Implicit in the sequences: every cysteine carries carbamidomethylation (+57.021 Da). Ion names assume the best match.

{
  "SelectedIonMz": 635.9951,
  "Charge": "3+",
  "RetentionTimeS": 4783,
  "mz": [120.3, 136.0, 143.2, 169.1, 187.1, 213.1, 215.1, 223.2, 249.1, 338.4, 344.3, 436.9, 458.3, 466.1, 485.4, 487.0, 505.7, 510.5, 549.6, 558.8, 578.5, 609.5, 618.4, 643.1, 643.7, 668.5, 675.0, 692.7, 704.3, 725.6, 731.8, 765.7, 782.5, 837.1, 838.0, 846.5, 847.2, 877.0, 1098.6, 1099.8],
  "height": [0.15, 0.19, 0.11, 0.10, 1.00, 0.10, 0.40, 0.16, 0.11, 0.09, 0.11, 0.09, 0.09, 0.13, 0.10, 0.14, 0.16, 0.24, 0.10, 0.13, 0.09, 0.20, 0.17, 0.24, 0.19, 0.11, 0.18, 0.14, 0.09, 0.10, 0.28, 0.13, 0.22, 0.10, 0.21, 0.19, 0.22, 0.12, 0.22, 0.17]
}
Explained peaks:
- 510.5: y4
- 1098.6: y9
- 549.6: y9^2+
- 618.4: y10^2+
- 675.0: y11^2+
- 731.8: y12^2+
- 846.5: y14^2+
- 215.1: b2
- 344.3: b3
- 609.5: y10-H2O^2+
- 187.1: a2
- 120.3: immonium F
- 136.0: immonium Y
Best match: DVETLIHPYTNLSTFR
ID confidence: near certain, 99%
Modified residues: none
Formula: C86H132N22O27
Explained intensity: 48%

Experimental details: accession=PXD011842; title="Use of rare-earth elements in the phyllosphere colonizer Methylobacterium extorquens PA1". The sample under study is from Methylorubrum extorquens PA1. Sample conditions: strain: PA1; material: bacterial cells. Protein digestion was performed with trypsin. Run on Orbitrap Fusion, fragmented with HCD. Fragments were measured at unit resolution, so match them within 0.5 m/z.